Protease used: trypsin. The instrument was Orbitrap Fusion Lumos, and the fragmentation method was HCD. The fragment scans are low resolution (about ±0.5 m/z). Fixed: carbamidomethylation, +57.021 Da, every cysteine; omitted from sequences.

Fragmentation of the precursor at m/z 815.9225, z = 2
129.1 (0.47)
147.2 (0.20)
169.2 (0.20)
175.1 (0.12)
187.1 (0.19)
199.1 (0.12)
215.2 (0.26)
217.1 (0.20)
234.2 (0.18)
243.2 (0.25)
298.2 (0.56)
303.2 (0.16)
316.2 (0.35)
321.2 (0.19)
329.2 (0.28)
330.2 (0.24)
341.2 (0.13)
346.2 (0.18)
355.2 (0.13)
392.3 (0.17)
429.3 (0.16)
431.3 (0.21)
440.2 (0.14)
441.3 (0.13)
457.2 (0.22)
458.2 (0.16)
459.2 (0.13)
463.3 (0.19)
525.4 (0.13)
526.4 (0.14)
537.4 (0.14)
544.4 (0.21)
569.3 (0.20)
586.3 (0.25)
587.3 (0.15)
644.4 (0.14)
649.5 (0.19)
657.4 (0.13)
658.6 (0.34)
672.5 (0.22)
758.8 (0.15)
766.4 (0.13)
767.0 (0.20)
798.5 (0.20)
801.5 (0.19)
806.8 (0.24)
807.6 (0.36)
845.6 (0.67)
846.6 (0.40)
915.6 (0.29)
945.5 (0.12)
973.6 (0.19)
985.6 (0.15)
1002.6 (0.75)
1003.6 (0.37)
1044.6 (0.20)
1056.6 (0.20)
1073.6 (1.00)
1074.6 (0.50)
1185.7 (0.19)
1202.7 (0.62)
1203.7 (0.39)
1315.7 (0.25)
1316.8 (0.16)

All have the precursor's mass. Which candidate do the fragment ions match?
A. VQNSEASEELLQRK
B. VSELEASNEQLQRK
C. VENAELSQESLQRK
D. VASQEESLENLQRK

The peptide is VSELEASNEQLQRK (B).

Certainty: 99%
Peak assignments: y1-18 at 129.1; y1 at 147.2; b2-18 at 169.2; b2 at 187.1; b3-18 at 298.2; y2 at 303.2; b3 at 316.2; b4 at 429.3; y3 at 431.3; y4-18 at 526.4; y9(2+) at 537.4; y4 at 544.4; y11(2+) at 658.6; y5 at 672.5; y13(2+) at 766.4; y6 at 801.5; y7 at 915.6; y8-17 at 985.6; y8 at 1002.6; y8+i at 1003.6; y9-17 at 1056.6; y9 at 1073.6; y9+i at 1074.6; y10-17 at 1185.7; y10 at 1202.7; y10+i at 1203.7; y11 at 1315.7; y11+i at 1316.8